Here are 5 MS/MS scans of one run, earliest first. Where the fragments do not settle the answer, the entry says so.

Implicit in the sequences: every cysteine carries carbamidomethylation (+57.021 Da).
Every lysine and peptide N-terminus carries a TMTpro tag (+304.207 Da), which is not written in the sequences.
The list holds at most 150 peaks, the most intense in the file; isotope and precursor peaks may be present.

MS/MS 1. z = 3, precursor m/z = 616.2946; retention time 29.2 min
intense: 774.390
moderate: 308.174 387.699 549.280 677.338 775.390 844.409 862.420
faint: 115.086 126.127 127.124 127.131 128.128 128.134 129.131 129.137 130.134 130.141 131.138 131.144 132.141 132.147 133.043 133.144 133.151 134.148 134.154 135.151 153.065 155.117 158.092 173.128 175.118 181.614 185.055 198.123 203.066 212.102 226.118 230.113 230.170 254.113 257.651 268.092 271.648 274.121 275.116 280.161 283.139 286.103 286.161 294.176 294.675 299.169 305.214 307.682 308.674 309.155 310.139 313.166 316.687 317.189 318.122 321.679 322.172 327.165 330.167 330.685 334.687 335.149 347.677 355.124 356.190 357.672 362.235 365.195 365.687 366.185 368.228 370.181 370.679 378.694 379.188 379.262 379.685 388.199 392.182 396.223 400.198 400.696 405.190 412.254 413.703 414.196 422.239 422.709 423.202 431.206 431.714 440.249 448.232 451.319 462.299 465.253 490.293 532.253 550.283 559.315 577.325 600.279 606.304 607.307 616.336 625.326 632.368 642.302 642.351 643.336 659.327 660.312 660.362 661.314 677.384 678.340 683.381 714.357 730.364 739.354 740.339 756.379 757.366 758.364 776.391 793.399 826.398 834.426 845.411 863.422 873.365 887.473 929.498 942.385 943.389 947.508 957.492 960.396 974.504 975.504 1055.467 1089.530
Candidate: GQS(ph)TDSLPQTICR [0.95]
Precursor mass error: +0.2 ppm
Explained intensity: 68%
Bond coverage: 11 of 12
Marked peaks: 126.127 is reporter ion; 127.124 is reporter ion; 127.131 is reporter ion; 128.128 is reporter ion; 128.134 is reporter ion; 129.131 is reporter ion; 129.137 is reporter ion; 130.134 is reporter ion; 130.141 is reporter ion; 131.138 is reporter ion; 131.144 is reporter ion; 132.141 is reporter ion; 132.147 is reporter ion; 133.043 is Imm-C(cam); 133.144 is reporter ion; 133.151 is reporter ion; 134.148 is reporter ion; 134.154 is reporter ion; 135.151 is reporter ion; 158.092 is y1-17; 175.118 is y1; 185.055 is int(DS-18); 198.123 is int(PQ-28); 203.066 is int(DS); 212.102 is int(QT-18); 226.118 is int(PQ); 230.113 is int(QT); 274.121 is int(IC); 305.214 is cleaved tag; 309.155 is int(PQT-18); 318.122 is y2-17; 327.165 is int(PQT); 330.167 is y5-18^2; 335.149 is y2; 362.235 is b1; 378.694 is y6-18^2; 379.188 is y6-17^2; 387.699 is y6^2; 388.199 is y6^2 M+1; 431.206 is y3-17; 440.249 is int(LPQT); 448.232 is y3; 462.299 is a2; 490.293 is b2; 532.253 is y4-17; 549.280 is y4; 550.283 is y4 M+1; 559.315 is b3-98; 600.279 is int(PQTIC); 659.327 is y5-18; 660.312 is y5-17; 660.362 is b4-98; 661.314 is y5-17 M+1; 677.338 is y5; 678.340 is y5 M+1; 756.379 is y6-18; 757.366 is y6-17; 758.364 is y6-17 M+1; 774.390 is y6; 775.390 is y6 M+1; 776.391 is y6 M+2; 862.420 is b6-98; 863.422 is b6-98 M+1; 873.365 is b5; 887.473 is y7; 942.385 is b6-18; 943.389 is b6-18 M+1; 960.396 is b6; 974.504 is y8; 975.504 is y8 M+1; 1055.467 is b7-18; 1089.530 is y9

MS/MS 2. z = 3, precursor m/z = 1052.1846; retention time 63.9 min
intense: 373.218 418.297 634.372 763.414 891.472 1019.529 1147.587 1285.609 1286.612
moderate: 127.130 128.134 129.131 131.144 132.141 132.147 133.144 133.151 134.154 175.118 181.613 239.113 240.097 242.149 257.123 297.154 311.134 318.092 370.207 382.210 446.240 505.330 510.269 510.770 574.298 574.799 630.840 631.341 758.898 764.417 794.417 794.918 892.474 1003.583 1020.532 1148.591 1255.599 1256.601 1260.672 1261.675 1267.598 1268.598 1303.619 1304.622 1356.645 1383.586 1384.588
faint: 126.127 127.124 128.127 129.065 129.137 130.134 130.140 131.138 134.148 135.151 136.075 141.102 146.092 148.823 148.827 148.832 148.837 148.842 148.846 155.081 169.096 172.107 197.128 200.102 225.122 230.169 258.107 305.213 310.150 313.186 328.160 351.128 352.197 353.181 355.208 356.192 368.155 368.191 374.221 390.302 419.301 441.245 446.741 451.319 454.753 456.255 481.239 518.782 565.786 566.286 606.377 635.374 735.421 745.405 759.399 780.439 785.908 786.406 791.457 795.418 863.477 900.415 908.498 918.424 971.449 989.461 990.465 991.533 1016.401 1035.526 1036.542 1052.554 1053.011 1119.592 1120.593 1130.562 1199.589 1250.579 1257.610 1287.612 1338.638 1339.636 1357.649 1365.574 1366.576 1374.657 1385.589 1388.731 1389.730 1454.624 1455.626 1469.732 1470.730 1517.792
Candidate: ISEEQQQLQQALAPAQASSNSST(ph)PTR [0.75]; alternatively ISEEQQQLQQALAPAQASSNS(ph)STPTR [0.05]; alternatively ISEEQQQLQQALAPAQAS(ph)SNSSTPTR [0.05]; alternatively ISEEQQQLQQALAPAQASS(ph)NSSTPTR [0.05]
Marked peaks (best match): 126.127 is reporter ion; 127.124 is reporter ion; 127.130 is reporter ion; 128.127 is reporter ion; 128.134 is reporter ion; 129.131 is reporter ion; 129.137 is reporter ion; 130.134 is reporter ion; 130.140 is reporter ion; 131.138 is reporter ion; 131.144 is reporter ion; 132.141 is reporter ion; 132.147 is reporter ion; 133.144 is reporter ion; 133.151 is reporter ion; 134.148 is reporter ion; 134.154 is reporter ion; 135.151 is reporter ion; 141.102 is int(AP-28); 169.096 is int(AP); 172.107 is int(QA-28); 175.118 is y1; 200.102 is int(QA); 240.097 is int(EQ-18); 242.149 is int(QL); 257.123 is int(QQ); 258.107 is int(EQ); 297.154 is int(PAQ); 305.213 is cleaved tag; 313.186 is int(QAL); 328.160 is int(QQA); 355.208 is y3-18; 356.192 is y3-17; 368.191 is int(APAQ); 370.207 is int(QQL); 373.218 is y3; 374.221 is y3 M+1; 390.302 is a1; 418.297 is b1; 419.301 is b1 M+1; 441.245 is int(LQQA); 456.255 is y4-98; 505.330 is b2; 606.377 is a3; 634.372 is b3; 635.374 is b3 M+1; 735.421 is a4; 745.405 is b4-18; 763.414 is b4; 764.417 is b4 M+1; 863.477 is a5; 891.472 is b5; 892.474 is b5 M+1; 918.424 is y9-98; 989.461 is y10-98; 990.465 is y10-98 M+1; 991.533 is a6; 1016.401 is y9; 1019.529 is b6; 1020.532 is b6 M+1; 1119.592 is a7; 1120.593 is a7 M+1; 1130.562 is b7-17; 1147.587 is b7; 1148.591 is b7 M+1; 1260.672 is b8; 1261.675 is b8 M+1; 1285.609 is y13-98; 1286.612 is y13-98 M+1; 1287.612 is y13-98 M+2; 1356.645 is y14-98; 1357.649 is y14-98 M+1; 1365.574 is y13-18; 1366.576 is y13-18 M+1; 1383.586 is y13; 1384.588 is y13 M+1; 1385.589 is y13 M+2; 1388.731 is b9; 1389.730 is b9 M+1; 1454.624 is y14; 1455.626 is y14 M+1; 1469.732 is y15-98; 1470.730 is y15-98 M+1

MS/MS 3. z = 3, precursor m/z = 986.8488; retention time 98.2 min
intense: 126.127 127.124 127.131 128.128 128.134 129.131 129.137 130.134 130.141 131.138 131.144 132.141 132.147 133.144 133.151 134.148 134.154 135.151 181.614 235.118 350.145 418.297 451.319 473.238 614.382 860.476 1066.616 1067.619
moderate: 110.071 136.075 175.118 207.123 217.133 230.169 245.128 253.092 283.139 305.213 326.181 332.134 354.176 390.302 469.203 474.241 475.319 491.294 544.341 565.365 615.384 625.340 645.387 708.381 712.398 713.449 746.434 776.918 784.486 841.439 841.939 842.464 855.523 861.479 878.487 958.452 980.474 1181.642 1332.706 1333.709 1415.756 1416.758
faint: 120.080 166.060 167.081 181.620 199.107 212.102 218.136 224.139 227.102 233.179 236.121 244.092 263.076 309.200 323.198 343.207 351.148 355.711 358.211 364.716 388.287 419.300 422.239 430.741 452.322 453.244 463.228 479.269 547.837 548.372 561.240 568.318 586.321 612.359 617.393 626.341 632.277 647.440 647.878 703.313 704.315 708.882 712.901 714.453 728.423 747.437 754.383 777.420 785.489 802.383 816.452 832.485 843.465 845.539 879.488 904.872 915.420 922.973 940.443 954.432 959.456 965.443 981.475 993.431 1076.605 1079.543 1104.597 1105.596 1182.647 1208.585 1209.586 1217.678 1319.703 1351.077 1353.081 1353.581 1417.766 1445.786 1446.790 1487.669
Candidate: IGS(ph)TTNPFLDIPHDPNAAVYK [0.75]; alternatively IGST(ph)TNPFLDIPHDPNAAVYK [0.20]; alternatively IGSTT(ph)NPFLDIPHDPNAAVYK [0.05]
Marked peaks (best match): 110.071 is Imm-H; 120.080 is Imm-F; 126.127 is reporter ion; 127.124 is reporter ion; 127.131 is reporter ion; 128.128 is reporter ion; 128.134 is reporter ion; 129.131 is reporter ion; 129.137 is reporter ion; 130.134 is reporter ion; 130.141 is reporter ion; 131.138 is reporter ion; 131.144 is reporter ion; 132.141 is reporter ion; 132.147 is reporter ion; 133.144 is reporter ion; 133.151 is reporter ion; 134.148 is reporter ion; 134.154 is reporter ion; 135.151 is reporter ion; 136.075 is Imm-Y; 283.139 is int(PNA); 305.213 is cleaved tag; 350.145 is int(PHD); 351.148 is int(PHD) M+1; 354.176 is int(PNAA); 358.211 is int(PFL); 390.302 is a1; 418.297 is b1; 419.300 is b1 M+1; 451.319 is y1; 452.322 is y1 M+1; 453.244 is int(PNAAV); 463.228 is int(DIPH); 473.238 is int(PFLD); 474.241 is int(PFLD) M+1; 475.319 is b2; 544.341 is b3-98; 561.240 is int(PHDPN); 586.321 is int(PFLDI); 614.382 is y2; 615.384 is y2 M+1; 632.277 is int(PHDPNA); 645.387 is b4-98; 708.381 is y10^2; 708.882 is y10^2 M+1; 713.449 is y3; 714.453 is y3 M+1; 746.434 is b5-98; 747.437 is b5-98 M+1; 784.486 is y4; 785.489 is y4 M+1; 855.523 is y5; 860.476 is b6-98; 861.479 is b6-98 M+1; 940.443 is b6-18; 958.452 is b6; 959.456 is b6 M+1; 1066.616 is y7; 1067.619 is y7 M+1; 1104.597 is b8-98; 1105.596 is b8-98 M+1; 1181.642 is y8; 1182.647 is y8 M+1; 1217.678 is b9-98; 1332.706 is b10-98; 1333.709 is b10-98 M+1; 1415.756 is y10; 1416.758 is y10 M+1; 1417.766 is y10 M+2; 1445.786 is b11-98; 1446.790 is b11-98 M+1

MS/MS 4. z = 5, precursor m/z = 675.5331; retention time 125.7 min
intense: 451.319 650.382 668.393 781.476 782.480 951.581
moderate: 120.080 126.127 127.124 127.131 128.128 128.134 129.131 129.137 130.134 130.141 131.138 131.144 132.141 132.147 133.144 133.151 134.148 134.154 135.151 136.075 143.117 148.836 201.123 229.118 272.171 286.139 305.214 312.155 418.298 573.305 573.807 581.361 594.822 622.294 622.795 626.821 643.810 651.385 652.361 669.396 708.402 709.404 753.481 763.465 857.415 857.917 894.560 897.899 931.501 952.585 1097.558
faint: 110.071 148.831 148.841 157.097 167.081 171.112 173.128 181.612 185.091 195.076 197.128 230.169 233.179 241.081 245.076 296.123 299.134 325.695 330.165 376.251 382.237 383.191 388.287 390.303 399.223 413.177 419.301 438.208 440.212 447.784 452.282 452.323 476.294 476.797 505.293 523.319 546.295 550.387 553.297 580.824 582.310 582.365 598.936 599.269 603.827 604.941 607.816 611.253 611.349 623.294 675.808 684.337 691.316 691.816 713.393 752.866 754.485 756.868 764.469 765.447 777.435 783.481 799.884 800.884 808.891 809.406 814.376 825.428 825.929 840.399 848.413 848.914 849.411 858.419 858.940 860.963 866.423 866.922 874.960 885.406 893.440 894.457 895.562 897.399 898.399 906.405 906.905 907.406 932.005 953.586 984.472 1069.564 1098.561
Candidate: LYSLLGIDLTAPSNNSS(ph)PRDS(ph)PCK [0.90]
Precursor mass error: -0.9 ppm
Explained intensity: 61%
Bond coverage: 11 of 23
Marked peaks: 126.127 is reporter ion; 127.124 is reporter ion; 127.131 is reporter ion; 128.128 is reporter ion; 128.134 is reporter ion; 129.131 is reporter ion; 129.137 is reporter ion; 130.134 is reporter ion; 130.141 is reporter ion; 131.138 is reporter ion; 131.144 is reporter ion; 132.141 is reporter ion; 132.147 is reporter ion; 133.144 is reporter ion; 133.151 is reporter ion; 134.148 is reporter ion; 134.154 is reporter ion; 135.151 is reporter ion; 136.075 is Imm-Y; 286.139 is int(GID); 299.134 is int(PSN); 305.214 is cleaved tag; 312.155 is int(DLT-18); 330.165 is int(DLT); 390.303 is a1; 399.223 is int(LGID); 413.177 is int(PSNN); 418.298 is b1; 419.301 is b1 M+1; 438.208 is y4^2; 451.319 is y1; 452.323 is y1 M+1; 573.305 is y7-98^2; 573.807 is y7-98^2 M+1; 581.361 is b2; 582.365 is b2 M+1; 611.349 is y2; 622.294 is y7^2; 622.795 is y7^2 M+1; 623.294 is y7^2 M+2; 650.382 is b3-18; 651.385 is b3-18 M+1; 668.393 is b3; 669.396 is b3 M+1; 708.402 is y3; 709.404 is y3 M+1; 753.481 is a4; 754.485 is a4 M+1; 763.465 is b4-18; 764.469 is b4-18 M+1; 781.476 is b4; 782.480 is b4 M+1; 783.481 is b4 M+2; 894.560 is b5; 895.562 is b5 M+1; 906.405 is y13-98^2; 906.905 is y13-98^2 M+1; 907.406 is y13-98^2 M+2; 951.581 is b6; 952.585 is b6 M+1; 953.586 is b6 M+2

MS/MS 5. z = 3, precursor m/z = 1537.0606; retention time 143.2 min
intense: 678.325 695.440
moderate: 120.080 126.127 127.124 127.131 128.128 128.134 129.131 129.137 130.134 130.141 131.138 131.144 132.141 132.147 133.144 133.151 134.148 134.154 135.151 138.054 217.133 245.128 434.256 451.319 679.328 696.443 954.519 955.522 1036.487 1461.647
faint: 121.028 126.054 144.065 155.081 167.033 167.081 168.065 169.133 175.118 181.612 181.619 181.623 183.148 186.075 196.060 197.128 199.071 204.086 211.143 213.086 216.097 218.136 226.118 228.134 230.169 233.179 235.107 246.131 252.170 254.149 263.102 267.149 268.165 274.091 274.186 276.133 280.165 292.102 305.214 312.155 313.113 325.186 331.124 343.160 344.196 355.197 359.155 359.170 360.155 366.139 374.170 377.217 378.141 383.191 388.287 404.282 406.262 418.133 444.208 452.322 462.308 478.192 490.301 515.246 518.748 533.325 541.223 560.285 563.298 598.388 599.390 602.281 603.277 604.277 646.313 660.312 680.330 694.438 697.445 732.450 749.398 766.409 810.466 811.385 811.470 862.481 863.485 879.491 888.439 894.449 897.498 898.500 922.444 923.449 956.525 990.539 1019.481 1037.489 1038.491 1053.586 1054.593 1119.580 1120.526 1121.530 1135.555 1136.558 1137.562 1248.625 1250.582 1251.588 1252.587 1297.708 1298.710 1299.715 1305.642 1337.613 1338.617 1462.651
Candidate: EEDPFNVDSSSLTGPVADTNLDFFQS(ph)DPFVGSDPFK [0.35]; alternatively EEDPFNVDSS(ph)SLTGPVADTNLDFFQSDPFVGSDPFK [0.20]; alternatively EEDPFNVDSSS(ph)LTGPVADTNLDFFQSDPFVGSDPFK [0.15]; alternatively EEDPFNVDSSSLT(ph)GPVADTNLDFFQSDPFVGSDPFK [0.10]
Marked peaks (best match): 120.080 is Imm-F; 126.127 is reporter ion; 127.124 is reporter ion; 127.131 is reporter ion; 128.128 is reporter ion; 128.134 is reporter ion; 129.131 is reporter ion; 129.137 is reporter ion; 130.134 is reporter ion; 130.141 is reporter ion; 131.138 is reporter ion; 131.144 is reporter ion; 132.141 is reporter ion; 132.147 is reporter ion; 133.144 is reporter ion; 133.151 is reporter ion; 134.148 is reporter ion; 134.154 is reporter ion; 135.151 is reporter ion; 155.081 is int(GP); 169.133 is int(PV-28); 197.128 is int(PV); 213.086 is int(DP); 216.097 is int(TN); 217.133 is int(PF-28); 218.136 is int(PF-28) M+1; 228.134 is int(NL); 235.107 is int(DF-28); 245.128 is int(PF); 246.131 is int(PF) M+1; 254.149 is int(GPV); 263.102 is int(DF); 268.165 is int(PVA); 276.133 is int(FQ); 305.214 is cleaved tag; 313.113 is int(DTN-18); 325.186 is int(GPVA); 331.124 is int(DTN); 343.160 is int(NLD); 344.196 is int(PFV); 355.197 is int(TGPV); 359.155 is int(VGSD); 359.170 is int(PFN); 360.155 is int(DPF); 383.191 is int(PVAD); 406.262 is a1; 434.256 is b1; 444.208 is int(DTNL); 451.319 is y1; 452.322 is y1 M+1; 563.298 is b2; 598.388 is y2; 599.390 is y2 M+1; 603.277 is int(PFVGSD); 604.277 is int(PFVGSD) M+1; 660.312 is b3-18; 678.325 is b3; 679.328 is b3 M+1; 680.330 is b3 M+2; 695.440 is y3; 696.443 is y3 M+1; 697.445 is y3 M+2; 810.466 is y4; 811.470 is y4 M+1; 879.491 is y5-18; 894.449 is a5; 897.498 is y5; 898.500 is y5 M+1; 922.444 is b5; 923.449 is b5 M+1; 954.519 is y6; 955.522 is y6 M+1; 956.525 is y6 M+2; 1036.487 is b6; 1037.489 is b6 M+1; 1038.491 is b6 M+2; 1053.586 is y7; 1054.593 is y7 M+1; 1135.555 is b7; 1136.558 is b7 M+1; 1137.562 is b7 M+2; 1250.582 is b8; 1251.588 is b8 M+1; 1252.587 is b8 M+2; 1297.708 is y9; 1298.710 is y9 M+1; 1299.715 is y9 M+2; 1337.613 is b9; 1338.617 is b9 M+1

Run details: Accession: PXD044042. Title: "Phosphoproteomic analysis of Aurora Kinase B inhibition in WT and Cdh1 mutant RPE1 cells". Organism of origin: Homo sapiens. Recorded for this sample: strain: RPE1; material: cells; tmt mix: wild type and Cdh1 mutant, barasertib and untreated. Protease: trypsin. Acquisition details: instrument Orbitrap Eclipse, fragmentation HCD.